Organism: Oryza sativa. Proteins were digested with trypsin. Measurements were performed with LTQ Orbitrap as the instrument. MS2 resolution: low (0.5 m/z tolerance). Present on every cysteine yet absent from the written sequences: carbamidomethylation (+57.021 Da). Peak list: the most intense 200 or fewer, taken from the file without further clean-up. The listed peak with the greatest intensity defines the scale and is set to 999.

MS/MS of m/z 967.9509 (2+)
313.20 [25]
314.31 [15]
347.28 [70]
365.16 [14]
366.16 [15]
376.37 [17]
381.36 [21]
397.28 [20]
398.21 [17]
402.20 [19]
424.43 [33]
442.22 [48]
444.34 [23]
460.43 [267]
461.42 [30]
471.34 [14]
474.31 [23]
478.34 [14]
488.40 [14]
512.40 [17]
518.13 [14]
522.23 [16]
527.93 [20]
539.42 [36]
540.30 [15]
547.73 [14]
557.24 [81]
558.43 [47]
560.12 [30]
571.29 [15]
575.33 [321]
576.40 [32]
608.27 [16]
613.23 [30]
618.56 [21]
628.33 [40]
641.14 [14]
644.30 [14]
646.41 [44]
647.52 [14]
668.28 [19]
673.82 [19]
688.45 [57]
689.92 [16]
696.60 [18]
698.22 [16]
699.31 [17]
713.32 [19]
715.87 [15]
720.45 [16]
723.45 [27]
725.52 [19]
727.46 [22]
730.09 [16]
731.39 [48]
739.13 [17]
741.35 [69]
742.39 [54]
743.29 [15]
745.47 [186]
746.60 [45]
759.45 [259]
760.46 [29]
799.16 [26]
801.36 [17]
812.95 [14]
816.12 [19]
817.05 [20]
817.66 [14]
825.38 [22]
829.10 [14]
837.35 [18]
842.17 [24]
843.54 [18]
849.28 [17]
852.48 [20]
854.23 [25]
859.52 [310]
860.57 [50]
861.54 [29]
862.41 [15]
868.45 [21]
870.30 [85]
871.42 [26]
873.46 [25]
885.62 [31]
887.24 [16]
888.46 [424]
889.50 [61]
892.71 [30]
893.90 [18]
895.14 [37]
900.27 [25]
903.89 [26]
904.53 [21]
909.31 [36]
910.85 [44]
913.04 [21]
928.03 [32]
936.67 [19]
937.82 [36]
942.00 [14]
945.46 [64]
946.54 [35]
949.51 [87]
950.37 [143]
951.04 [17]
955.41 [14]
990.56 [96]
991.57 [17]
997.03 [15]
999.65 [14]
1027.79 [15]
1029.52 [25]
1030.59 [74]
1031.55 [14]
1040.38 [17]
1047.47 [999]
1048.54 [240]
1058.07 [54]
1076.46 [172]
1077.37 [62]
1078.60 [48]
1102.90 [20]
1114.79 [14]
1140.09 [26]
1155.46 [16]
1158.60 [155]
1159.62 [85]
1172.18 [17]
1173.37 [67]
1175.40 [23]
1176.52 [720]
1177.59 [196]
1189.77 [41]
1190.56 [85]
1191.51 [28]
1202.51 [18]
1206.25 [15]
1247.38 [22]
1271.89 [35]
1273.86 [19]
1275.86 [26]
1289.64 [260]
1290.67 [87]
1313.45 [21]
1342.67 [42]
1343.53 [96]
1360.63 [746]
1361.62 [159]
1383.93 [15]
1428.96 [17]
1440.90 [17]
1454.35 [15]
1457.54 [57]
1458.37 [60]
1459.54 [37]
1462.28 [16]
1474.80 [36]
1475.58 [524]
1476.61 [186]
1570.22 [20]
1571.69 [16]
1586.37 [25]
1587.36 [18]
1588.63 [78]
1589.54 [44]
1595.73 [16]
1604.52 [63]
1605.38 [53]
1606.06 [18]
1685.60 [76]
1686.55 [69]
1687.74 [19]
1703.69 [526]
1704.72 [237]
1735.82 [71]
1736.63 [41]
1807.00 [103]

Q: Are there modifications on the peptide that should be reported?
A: No, none.

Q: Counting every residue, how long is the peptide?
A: 18 residues long.

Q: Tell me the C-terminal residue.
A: R = arginine.

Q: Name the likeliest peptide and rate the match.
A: KAMEDAIEGMNGLDLDGR
How sure: near certain

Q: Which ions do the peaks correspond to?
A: 347.28 y3 | 688.45 y6 | 745.47 y7 | 859.52 y8 | 990.56 y9 | 1047.47 y10 | 1176.52 y11 | 1289.64 y12 | 1475.58 y14 | 1735.82 y16 | 1807.00 y17 | 646.41 b6 | 759.45 b7 | 888.46 b8 | 945.46 b9 | 1076.46 b10 | 1190.56 b11 | 1703.69 b16 | 727.46 y7-H2O | 1029.52 y10-H2O | 1030.59 y10-NH3 | 1158.60 y11-H2O | 313.20 b3-H2O | 557.24 b5-H2O | 628.33 b6-H2O | 741.35 b7-H2O | 870.30 b8-H2O | 731.39 a7 | 460.43 y4 or b4 | 575.33 y5 or b5 | 1343.53 b13-NH3 or y13-NH3 | 1360.63 y13 or b13 | 647.52 b6 iso1 | 746.60 y7 iso1 | 760.46 b7 iso1 | 889.50 b8 iso1 | 946.54 b9 iso1 | 991.57 y9 iso1 | 1031.55 y10-NH3 iso1 | 1048.54 y10 iso1 | 1077.37 b10 iso1 | 1159.62 y11-H2O iso1 | 1177.59 y11 iso1 | 1191.51 b11 iso1 | 1290.67 y12 iso1 | 1476.61 y14 iso1 | 1704.72 b16 iso1 | 1736.63 y16 iso1

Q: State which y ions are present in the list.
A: y3, y6, y7, y8, y9, y10, y11, y12, y14, y16 and y17.

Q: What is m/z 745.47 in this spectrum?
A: The peak at m/z 745.47 is the ion y7, which here means the last 7 residues (GLDLDGR), charge 1+.